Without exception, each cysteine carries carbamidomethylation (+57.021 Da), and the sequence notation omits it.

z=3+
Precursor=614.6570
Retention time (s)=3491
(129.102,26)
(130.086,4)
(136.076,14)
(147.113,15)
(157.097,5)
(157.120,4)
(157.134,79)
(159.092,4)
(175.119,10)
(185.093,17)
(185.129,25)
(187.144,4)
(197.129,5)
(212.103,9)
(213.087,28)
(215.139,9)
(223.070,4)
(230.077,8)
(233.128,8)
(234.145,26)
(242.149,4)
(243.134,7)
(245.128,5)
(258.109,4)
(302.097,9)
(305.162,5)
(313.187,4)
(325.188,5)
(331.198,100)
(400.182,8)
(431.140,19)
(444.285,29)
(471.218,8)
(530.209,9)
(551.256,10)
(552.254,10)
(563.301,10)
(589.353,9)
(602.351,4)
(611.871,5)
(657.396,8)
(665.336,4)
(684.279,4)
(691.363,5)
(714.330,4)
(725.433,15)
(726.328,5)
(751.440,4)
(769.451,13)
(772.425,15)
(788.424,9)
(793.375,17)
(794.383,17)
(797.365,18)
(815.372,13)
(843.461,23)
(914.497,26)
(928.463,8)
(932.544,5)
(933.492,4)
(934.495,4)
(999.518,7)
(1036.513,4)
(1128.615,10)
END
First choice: AIN[Deamidated]GEEVTLAADNVLPSK
Probability: 0.90
PTMs: deamidation on N3 | Formula: C79H132N20O30 | Bonds covered: 11 of 17 | Precursor neutral mass: 1840.949 Da
Marked peaks: 129.102 -> y1-H2O+; 130.086 -> y1-NH3+; 147.113 -> y1+; 157.097 -> y3-H2O++; 157.134 -> a2+; 185.093 -> int. PS; 185.129 -> b2+; 187.144 -> int. TL-CO; 197.129 -> int. TL-H2O; 215.139 -> int. TL; 230.077 -> int. DN; 234.145 -> y2+; 258.109 -> int. AAD; 302.097 -> int. N[Deamidated]GE; 313.187 -> y3-H2O+; 331.198 -> y3+; 400.182 -> int. ADNV; 431.140 -> int. N[Deamidated]GEE; 444.285 -> y4+; 657.396 -> y6+; 714.330 -> b7+; 772.425 -> y7+; 797.365 -> b8-H2O+; 815.372 -> b8+; 843.461 -> y8+; 914.497 -> y9+; 928.463 -> b9+; 1128.615 -> y11+

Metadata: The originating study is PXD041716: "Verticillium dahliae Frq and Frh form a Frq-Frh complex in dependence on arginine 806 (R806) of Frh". The sample was obtained from Verticillium dahliae JR2. Experimental condition: strain: JR2; material: mycelium; medium: simulated xylem medium (liquid); time: 2 days. The sample was digested using trypsin. The measurements used Q Exactive HF as the mass spectrometer and HCD for fragmentation.